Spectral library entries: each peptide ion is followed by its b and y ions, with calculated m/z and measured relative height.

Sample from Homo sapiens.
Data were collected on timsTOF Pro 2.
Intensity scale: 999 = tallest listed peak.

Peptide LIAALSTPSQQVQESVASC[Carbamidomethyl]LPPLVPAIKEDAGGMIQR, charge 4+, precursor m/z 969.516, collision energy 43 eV
Mz: 298.213 ab: 537 ion: b3, Mz: 303.178 ab: 612 ion: y2, Mz: 369.250 ab: 559 ion: b4, Mz: 482.334 ab: 107 ion: b5, Mz: 569.366 ab: 623 ion: b6, Mz: 609.319 ab: 365 ion: y11++, Mz: 661.345 ab: 118 ion: y6, Mz: 670.413 ab: 655 ion: b7,
Mz: 693.364 ab: 698 ion: y13++, Mz: 732.382 ab: 129 ion: y7, Mz: 767.466 ab: 236 ion: b8, Mz: 847.409 ab: 290 ion: y8, Mz: 847.967 ab: 763 ion: y16++, Mz: 854.498 ab: 107 ion: b9, Mz: 896.493 ab: 902 ion: y17++, Mz: 953.035 ab: 999 ion: y18++,
Mz: 1076.566 ab: 269 ion: y20++, Mz: 1110.615 ab: 505 ion: b11, Mz: 1112.085 ab: 516 ion: y21++, Mz: 1161.619 ab: 118 ion: y22++, Mz: 1209.684 ab: 301 ion: b12, Mz: 1333.686 ab: 290 ion: y25++, Mz: 1385.721 ab: 580 ion: y13

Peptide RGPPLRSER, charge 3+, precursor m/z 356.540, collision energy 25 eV
Mz: 304.162 ab: 231 ion: y2, Mz: 311.183 ab: 372 ion: b3, Mz: 330.693 ab: 566 ion: y5++, Mz: 339.214 ab: 238 ion: b6++, Mz: 379.219 ab: 256 ion: y6++, Mz: 391.194 ab: 999 ion: y3, Mz: 427.746 ab: 682 ion: y7++, Mz: 447.251 ab: 286 ion: b8++,
Mz: 456.257 ab: 292 ion: y8++, Mz: 521.319 ab: 299 ion: b5, Mz: 547.295 ab: 201 ion: y4, Mz: 660.379 ab: 73 ion: y5

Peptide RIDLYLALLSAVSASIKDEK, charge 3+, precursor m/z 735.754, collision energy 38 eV
Mz: 423.248 ab: 346 ion: b7++, Mz: 479.790 ab: 640 ion: b8++, Mz: 488.769 ab: 602 ion: y9++, Mz: 498.303 ab: 128 ion: b4, Mz: 519.277 ab: 589 ion: y4, Mz: 567.804 ab: 141 ion: y11++, Mz: 579.848 ab: 640 ion: b10++, Mz: 661.367 ab: 141 ion: b5,
Mz: 774.451 ab: 999 ion: b6, Mz: 790.430 ab: 551 ion: y7, Mz: 845.488 ab: 410 ion: b7, Mz: 877.463 ab: 128 ion: y8, Mz: 958.572 ab: 461 ion: b8, Mz: 976.531 ab: 461 ion: y9, Mz: 1030.075 ab: 256 ion: b19++, Mz: 1047.568 ab: 628 ion: y10,
Mz: 1071.656 ab: 474 ion: b9, Mz: 1134.600 ab: 435 ion: y11, Mz: 1229.725 ab: 359 ion: b11, Mz: 1415.826 ab: 743 ion: b13

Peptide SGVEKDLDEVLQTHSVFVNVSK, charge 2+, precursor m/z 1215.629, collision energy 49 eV
Mz: 616.294 ab: 552 ion: b6, Mz: 693.393 ab: 999 ion: y6, Mz: 729.378 ab: 179 ion: b7, Mz: 792.461 ab: 194 ion: y7, Mz: 844.405 ab: 343 ion: b8, Mz: 879.493 ab: 775 ion: y8, Mz: 973.447 ab: 418 ion: b9, Mz: 1072.516 ab: 328 ion: b10,
Mz: 1185.600 ab: 373 ion: b11

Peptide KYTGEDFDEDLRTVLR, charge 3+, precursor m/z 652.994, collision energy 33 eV
Mz: 292.166 ab: 321 ion: b2, Mz: 379.256 ab: 938 ion: y6++, Mz: 393.213 ab: 275 ion: b3, Mz: 478.703 ab: 250 ion: b8++, Mz: 488.319 ab: 260 ion: y4, Mz: 501.291 ab: 270 ion: y8++, Mz: 543.225 ab: 122 ion: b9++, Mz: 558.804 ab: 250 ion: y9++,
Mz: 632.338 ab: 999 ion: y10++, Mz: 644.420 ab: 61 ion: y5, Mz: 689.852 ab: 56 ion: y11++, Mz: 694.304 ab: 199 ion: b6, Mz: 757.504 ab: 240 ion: y6, Mz: 782.884 ab: 143 ion: y13++, Mz: 833.408 ab: 668 ion: y14++, Mz: 914.939 ab: 438 ion: y15++,
Mz: 956.400 ab: 56 ion: b8, Mz: 1116.601 ab: 51 ion: y9, Mz: 1200.469 ab: 112 ion: b10

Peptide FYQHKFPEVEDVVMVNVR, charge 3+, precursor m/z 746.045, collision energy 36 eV
Mz: 274.187 ab: 402 ion: y2, Mz: 311.139 ab: 388 ion: b2, Mz: 388.230 ab: 412 ion: y3, Mz: 426.214 ab: 252 ion: b6++, Mz: 439.198 ab: 189 ion: b3, Mz: 487.299 ab: 456 ion: y4, Mz: 539.261 ab: 213 ion: b8++, Mz: 576.257 ab: 112 ion: b4,
Mz: 580.311 ab: 126 ion: y10++, Mz: 588.795 ab: 369 ion: b9++, Mz: 618.339 ab: 999 ion: y5, Mz: 653.317 ab: 276 ion: b10++, Mz: 693.358 ab: 223 ion: y12++, Mz: 704.352 ab: 102 ion: b5, Mz: 710.830 ab: 107 ion: b11++, Mz: 717.408 ab: 921 ion: y6,
Mz: 760.364 ab: 320 ion: b12++, Mz: 766.893 ab: 213 ion: y13++, Mz: 816.476 ab: 276 ion: y7, Mz: 851.420 ab: 53 ion: b6, Mz: 899.469 ab: 475 ion: y15++, Mz: 931.503 ab: 286 ion: y8, Mz: 963.499 ab: 53 ion: y16++, Mz: 1031.509 ab: 102 ion: b17++,
Mz: 1045.030 ab: 121 ion: y17++, Mz: 1060.546 ab: 49 ion: y9, Mz: 1077.515 ab: 242 ion: b8, Mz: 1159.614 ab: 257 ion: y10, Mz: 1176.584 ab: 112 ion: b9, Mz: 1385.709 ab: 306 ion: y12, Mz: 1420.653 ab: 175 ion: b11, Mz: 1532.778 ab: 136 ion: y13

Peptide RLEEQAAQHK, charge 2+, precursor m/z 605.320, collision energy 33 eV
Mz: 483.267 ab: 721 ion: y4, Mz: 528.278 ab: 574 ion: b4, Mz: 554.305 ab: 481 ion: y5, Mz: 656.336 ab: 500 ion: b5, Mz: 682.363 ab: 407 ion: y6, Mz: 727.373 ab: 777 ion: b6, Mz: 798.410 ab: 999 ion: b7, Mz: 811.406 ab: 407 ion: y7,
Mz: 926.469 ab: 426 ion: b8, Mz: 940.448 ab: 462 ion: y8, Mz: 1053.532 ab: 185 ion: y9, Mz: 1063.528 ab: 222 ion: b9

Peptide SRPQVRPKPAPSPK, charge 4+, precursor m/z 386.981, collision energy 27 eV
Mz: 147.113 ab: 172 ion: y1, Mz: 244.140 ab: 577 ion: b2, Mz: 244.166 ab: 646 ion: y2, Mz: 331.198 ab: 517 ion: y3, Mz: 341.193 ab: 86 ion: b3, Mz: 362.714 ab: 740 ion: b6++, Mz: 411.241 ab: 491 ion: b7++, Mz: 411.248 ab: 388 ion: y8++,
Mz: 428.250 ab: 293 ion: y4, Mz: 469.252 ab: 439 ion: b4, Mz: 475.288 ab: 999 ion: b8++, Mz: 499.287 ab: 353 ion: y5, Mz: 559.333 ab: 198 ion: b10++, Mz: 568.320 ab: 474 ion: b5, Mz: 651.375 ab: 379 ion: b12++, Mz: 724.421 ab: 448 ion: b6,
Mz: 821.474 ab: 405 ion: b7

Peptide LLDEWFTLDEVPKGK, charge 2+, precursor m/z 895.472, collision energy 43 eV
Mz: 332.229 ab: 278 ion: y3, Mz: 342.202 ab: 113 ion: b3, Mz: 429.282 ab: 999 ion: y4, Mz: 471.245 ab: 268 ion: b4, Mz: 528.350 ab: 268 ion: y5, Mz: 657.324 ab: 896 ion: b5, Mz: 772.420 ab: 330 ion: y7, Mz: 804.393 ab: 463 ion: b6,
Mz: 885.504 ab: 113 ion: y8, Mz: 986.552 ab: 247 ion: y9, Mz: 1018.524 ab: 587 ion: b8, Mz: 1133.620 ab: 463 ion: y10, Mz: 1319.699 ab: 103 ion: y11